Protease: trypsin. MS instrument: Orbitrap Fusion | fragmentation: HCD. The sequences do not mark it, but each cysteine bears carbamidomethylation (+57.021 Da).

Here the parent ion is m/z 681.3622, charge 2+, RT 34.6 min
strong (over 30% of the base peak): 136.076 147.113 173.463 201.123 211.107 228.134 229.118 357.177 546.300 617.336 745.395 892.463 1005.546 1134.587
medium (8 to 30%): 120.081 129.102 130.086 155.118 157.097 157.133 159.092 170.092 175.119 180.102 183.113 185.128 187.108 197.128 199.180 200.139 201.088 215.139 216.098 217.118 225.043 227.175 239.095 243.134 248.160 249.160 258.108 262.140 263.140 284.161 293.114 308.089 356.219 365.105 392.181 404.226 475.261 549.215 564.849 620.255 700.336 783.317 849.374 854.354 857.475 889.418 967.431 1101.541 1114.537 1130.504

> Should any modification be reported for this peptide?
Nope.

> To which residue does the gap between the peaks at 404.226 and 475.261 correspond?
The observed gap, 71.035, agrees with the residue mass of alanine (A), 71.037.

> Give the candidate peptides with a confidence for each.
1. VQEIFQAAAATGR, high

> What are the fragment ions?
b2+ 228.13
b3+ 357.18
y9+ 892.46
y11+ 1134.59
b6+ 745.40
b2-NH3+ 211.11
y6+ 546.30
y10+ 1005.55
Imm-F 120.08
y1+ 175.12
y5+ 475.26
y4+ 404.23
a2+ 200.14

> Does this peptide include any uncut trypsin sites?
No missed cleavages.

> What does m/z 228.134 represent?
The peak at m/z 228.134 is the ion b2+, which here means the first 2 residues (VQ), charge 1+.

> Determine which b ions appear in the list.
b2, b3 and b6.